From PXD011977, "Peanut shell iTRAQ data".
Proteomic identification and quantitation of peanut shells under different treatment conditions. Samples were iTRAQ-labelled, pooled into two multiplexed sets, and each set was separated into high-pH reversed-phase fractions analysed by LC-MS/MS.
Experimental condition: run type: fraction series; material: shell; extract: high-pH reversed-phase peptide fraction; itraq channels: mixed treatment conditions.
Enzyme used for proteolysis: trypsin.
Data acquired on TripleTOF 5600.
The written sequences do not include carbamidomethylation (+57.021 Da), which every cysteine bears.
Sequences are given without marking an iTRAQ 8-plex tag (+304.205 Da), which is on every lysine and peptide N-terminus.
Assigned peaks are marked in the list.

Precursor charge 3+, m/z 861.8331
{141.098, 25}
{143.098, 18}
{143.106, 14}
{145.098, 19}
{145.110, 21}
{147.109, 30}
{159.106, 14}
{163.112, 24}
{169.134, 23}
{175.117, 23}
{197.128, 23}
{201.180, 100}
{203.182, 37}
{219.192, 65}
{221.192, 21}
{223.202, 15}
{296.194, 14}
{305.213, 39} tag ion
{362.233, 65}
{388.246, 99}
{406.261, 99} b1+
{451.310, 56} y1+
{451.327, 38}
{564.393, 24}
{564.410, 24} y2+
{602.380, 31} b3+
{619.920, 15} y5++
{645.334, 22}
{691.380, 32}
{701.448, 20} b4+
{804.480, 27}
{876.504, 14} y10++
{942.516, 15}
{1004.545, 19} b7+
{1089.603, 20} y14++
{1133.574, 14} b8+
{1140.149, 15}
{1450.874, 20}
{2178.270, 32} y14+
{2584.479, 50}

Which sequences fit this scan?
TPVVMGDEPDKEILK, probability 99%